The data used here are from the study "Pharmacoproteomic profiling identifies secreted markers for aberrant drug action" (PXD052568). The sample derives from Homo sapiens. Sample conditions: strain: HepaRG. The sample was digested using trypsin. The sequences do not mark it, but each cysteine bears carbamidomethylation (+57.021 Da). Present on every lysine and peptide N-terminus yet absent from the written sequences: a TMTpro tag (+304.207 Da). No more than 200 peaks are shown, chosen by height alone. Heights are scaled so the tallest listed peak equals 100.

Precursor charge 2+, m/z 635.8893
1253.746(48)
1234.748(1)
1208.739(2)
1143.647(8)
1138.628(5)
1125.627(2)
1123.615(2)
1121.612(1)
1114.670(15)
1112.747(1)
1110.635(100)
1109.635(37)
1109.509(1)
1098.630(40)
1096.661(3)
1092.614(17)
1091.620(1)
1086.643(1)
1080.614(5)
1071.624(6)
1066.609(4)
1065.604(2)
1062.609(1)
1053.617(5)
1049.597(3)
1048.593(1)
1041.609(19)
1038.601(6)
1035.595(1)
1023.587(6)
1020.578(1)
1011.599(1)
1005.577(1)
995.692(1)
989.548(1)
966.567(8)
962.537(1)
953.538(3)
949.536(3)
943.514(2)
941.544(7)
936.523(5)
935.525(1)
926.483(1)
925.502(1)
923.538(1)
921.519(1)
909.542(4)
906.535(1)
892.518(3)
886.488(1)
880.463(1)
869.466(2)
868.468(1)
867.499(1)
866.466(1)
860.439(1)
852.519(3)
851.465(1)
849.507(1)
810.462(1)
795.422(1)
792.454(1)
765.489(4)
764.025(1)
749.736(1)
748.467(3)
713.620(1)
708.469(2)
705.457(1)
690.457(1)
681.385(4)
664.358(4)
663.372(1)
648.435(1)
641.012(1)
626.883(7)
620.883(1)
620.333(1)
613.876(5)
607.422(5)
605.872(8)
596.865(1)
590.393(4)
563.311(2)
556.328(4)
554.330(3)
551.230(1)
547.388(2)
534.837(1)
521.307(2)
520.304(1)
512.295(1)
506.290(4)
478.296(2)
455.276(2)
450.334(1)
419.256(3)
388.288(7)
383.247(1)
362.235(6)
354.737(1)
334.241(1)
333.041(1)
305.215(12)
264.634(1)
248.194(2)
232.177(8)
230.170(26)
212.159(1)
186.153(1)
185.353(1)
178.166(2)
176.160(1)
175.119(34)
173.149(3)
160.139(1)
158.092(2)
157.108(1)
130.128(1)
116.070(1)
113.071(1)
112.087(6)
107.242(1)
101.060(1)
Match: GGSGTKR
Assignment confidence: very high, 99%
Modifications: only the fixed ones; Elemental formula: C41[13C]14H97N13[15N]4O16; Calculated mass: 1269.7650 Da; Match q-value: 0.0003; Protein: Vinculin (VCL, P18206); Protein positions: 1007-1013; Observed mass: 1269.764 Da
Peak assignments:
* 112.087 = imm. R-NH3
* 130.128 = reporter ion
* 157.108 = y1-H2O
* 158.092 = y1-NH3
* 175.119 = y1
* 305.215 = whole tag
* 334.241 = a1
* 362.235 = b1
* 383.247 = y4 2+
* 419.256 = b2
* 455.276 = y6 2+
* 478.296 = a3
* 506.290 = b3
* 563.311 = b4
* 590.393 = y2-NH3
* 607.422 = y2
* 626.883 = p-H2O 2+
* 664.358 = b5
* 690.457 = y3-H2O
* 708.469 = y3
* 748.467 = y4-NH3
* 765.489 = y4
* 852.519 = y5
* 892.518 = y6-NH3
* 909.542 = y6
* 1096.661 = b6